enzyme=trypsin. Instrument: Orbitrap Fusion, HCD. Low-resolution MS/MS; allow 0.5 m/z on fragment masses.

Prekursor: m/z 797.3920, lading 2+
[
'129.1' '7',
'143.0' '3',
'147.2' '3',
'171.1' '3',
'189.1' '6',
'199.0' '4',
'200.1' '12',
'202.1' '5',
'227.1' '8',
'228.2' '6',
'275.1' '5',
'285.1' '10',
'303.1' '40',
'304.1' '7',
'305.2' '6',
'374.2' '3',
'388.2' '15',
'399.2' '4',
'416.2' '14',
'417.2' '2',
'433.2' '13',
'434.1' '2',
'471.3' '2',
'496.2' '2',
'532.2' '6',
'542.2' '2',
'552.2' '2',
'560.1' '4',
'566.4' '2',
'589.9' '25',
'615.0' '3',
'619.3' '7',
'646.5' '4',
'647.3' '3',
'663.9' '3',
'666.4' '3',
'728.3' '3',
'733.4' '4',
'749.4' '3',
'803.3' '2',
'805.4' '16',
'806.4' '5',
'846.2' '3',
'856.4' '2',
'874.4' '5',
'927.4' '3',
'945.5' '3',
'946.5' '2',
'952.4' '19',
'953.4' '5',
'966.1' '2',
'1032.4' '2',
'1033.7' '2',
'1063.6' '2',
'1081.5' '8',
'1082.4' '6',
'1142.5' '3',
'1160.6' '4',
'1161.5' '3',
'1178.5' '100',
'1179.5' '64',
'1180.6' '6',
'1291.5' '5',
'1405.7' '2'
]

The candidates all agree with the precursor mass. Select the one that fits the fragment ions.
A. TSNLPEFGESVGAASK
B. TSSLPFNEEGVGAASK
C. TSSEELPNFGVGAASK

Answer: A
Match counts for b and y ions: 18 for A, 7 for B and 8 for C.

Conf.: almost certain
Fragment annotation: [(1178.5, "y12"), (1179.5, "y12 isotope"), (303.1, "b3"), (589.9, "y12++"), (952.4, "y10"), (805.4, "y9"), (388.2, "a4"), (416.2, "b4"), (433.2, "y5"), (285.1, "b3-H2O"), (1081.5, "y11"), (619.3, "y7"), (129.1, "y1-H2O"), (305.2, "y3"), (189.1, "b2"), (1082.4, "y11 isotope"), (806.4, "y9 isotope"), (1291.5, "y13"), (953.4, "y10 isotope"), (275.1, "a3"), (399.2, "b4-NH3"), (1160.6, "y12-H2O"), (147.2, "y1"), (171.1, "b2-H2O"), (846.2, "b8"), (1405.7, "y14"), (417.2, "b4 isotope"), (1063.6, "y11-H2O"), (434.1, "y5 isotope"), (496.2, "b5-NH3")]